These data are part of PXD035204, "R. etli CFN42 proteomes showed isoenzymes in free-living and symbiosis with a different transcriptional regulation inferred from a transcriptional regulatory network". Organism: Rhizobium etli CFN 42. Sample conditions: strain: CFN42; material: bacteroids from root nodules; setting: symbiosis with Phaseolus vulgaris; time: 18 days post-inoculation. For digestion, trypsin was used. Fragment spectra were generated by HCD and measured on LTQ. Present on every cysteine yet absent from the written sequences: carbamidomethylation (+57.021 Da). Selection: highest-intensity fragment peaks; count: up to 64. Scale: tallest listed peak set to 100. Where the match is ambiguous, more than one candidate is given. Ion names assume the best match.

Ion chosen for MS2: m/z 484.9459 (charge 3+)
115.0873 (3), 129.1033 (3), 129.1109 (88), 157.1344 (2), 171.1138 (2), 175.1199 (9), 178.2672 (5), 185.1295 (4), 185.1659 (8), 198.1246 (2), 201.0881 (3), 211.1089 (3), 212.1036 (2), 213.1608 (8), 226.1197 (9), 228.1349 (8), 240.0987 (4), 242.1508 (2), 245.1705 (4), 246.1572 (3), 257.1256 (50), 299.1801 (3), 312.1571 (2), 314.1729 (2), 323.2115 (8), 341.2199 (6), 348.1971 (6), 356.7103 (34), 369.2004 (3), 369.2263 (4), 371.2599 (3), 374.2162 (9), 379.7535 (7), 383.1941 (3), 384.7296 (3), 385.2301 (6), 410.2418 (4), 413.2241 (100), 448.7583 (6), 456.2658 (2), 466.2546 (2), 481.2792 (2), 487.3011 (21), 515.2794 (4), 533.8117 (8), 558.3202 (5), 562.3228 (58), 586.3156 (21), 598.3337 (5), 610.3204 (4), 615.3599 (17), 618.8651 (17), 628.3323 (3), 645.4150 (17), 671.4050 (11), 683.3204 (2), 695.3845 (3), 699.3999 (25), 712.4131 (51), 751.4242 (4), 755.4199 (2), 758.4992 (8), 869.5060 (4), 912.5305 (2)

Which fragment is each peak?
y1 +R	175.1199
y2 +A	246.1572
y3 +Q	374.2162
y4 +I	487.3011
y5 +Q	615.3599
y6 +P	712.4131
y6^2	356.7103
y8 +SL	912.5305
b2 +VQ	228.1349
b3 +L	341.2199
b6 +AES	628.3323
y5-NH3	598.3337
y6-NH3	695.3845
y6-NH3^2	348.1971
b2-NH3	211.1089
b3-H2O	323.2115
b6-H2O	610.3204
internal-LAE	314.1729

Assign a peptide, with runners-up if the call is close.
VQLAESLPQIQAR
Probability: 0.99
Alternative assignments: none close
Probable second peptide in the scan: RLGMGALLGVAQGSVRPPR/4 at m/z 484.53, with y3 369.2263, b5 515.2794, b6 586.3156, b7 699.3999, b9 869.5060